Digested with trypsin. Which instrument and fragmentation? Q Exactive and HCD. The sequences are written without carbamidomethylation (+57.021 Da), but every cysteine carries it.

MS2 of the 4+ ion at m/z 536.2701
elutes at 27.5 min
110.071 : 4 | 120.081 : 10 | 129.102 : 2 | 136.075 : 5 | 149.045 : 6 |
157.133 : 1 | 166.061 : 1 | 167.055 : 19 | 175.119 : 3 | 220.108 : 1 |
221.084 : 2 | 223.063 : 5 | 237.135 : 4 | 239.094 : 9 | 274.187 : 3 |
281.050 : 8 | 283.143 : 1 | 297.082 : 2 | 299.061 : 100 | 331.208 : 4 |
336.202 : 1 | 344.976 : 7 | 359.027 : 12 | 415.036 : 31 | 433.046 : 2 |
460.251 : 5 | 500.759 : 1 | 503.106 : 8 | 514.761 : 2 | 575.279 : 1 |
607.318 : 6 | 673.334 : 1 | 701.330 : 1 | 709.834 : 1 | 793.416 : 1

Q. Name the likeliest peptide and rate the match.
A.
1) VHVM(+15.99)SHALHYGTSVFEGVR (prob. 99%)

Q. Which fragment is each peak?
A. 110.071 -> imm. H | 120.081 -> imm. F | 136.075 -> imm. Y | 175.119 -> y1 | 237.135 -> b2 | 274.187 -> y2 | 331.208 -> y3 | 336.202 -> b3 | 460.251 -> y4 | 514.761 -> b9++ | 607.318 -> y5 | 709.834 -> b13-H2O++ | 793.416 -> y7

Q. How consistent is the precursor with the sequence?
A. The mass error is +1.7 ppm, as the calculated m/z is 536.2692.

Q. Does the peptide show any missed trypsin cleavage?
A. It has none.

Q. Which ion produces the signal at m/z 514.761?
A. Ion: b9++. m/z: 514.761. Corresponds to the first 9 residues (VHVMSHALH), charge 2+.